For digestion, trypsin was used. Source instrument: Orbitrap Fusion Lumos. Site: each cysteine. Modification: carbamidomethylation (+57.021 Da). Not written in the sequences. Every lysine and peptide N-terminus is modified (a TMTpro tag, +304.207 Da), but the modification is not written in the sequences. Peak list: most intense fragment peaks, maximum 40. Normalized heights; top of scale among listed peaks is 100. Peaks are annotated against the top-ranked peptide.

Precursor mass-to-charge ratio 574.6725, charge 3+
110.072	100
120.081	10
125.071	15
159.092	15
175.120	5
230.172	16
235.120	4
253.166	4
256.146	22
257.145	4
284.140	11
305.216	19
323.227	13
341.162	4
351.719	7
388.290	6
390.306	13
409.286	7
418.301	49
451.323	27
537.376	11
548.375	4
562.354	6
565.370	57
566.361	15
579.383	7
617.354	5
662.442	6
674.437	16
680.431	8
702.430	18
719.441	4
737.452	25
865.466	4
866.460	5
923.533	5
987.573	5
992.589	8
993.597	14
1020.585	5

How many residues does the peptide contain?
The peptide is 9 residues long.

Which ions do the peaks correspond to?
451.32: y1+ +K | 579.38: y2+ +Q | 680.43: y3+ +T | 737.45: y4+ +G | 923.53: y5+ +W | 1020.59: y6+ +P | 418.30: b1+ +L | 565.37: b2+ +F | 702.43: b3+ +H | 351.72: b3++ | 562.35: y2-NH3+ | 719.44: y4-H2O+ | 390.31: a1+ | 537.38: a2+ | 674.44: a3+ | 235.12: internal-HP | 256.15: internal-PW-CO | 284.14: internal-PW | 341.16: internal-PWG | 110.07: H immonium | 120.08: F immonium | 159.09: W immonium | 305.22: intact tag

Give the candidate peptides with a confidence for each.
LFHPWGTQK
Est. probability: 99%

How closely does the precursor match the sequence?
The mass error is +2.7 ppm, as the calculated m/z is 574.6709.

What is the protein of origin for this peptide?
Tripartite motif-containing protein 46 (Trim46, Q7TNM2), residues 200 to 208.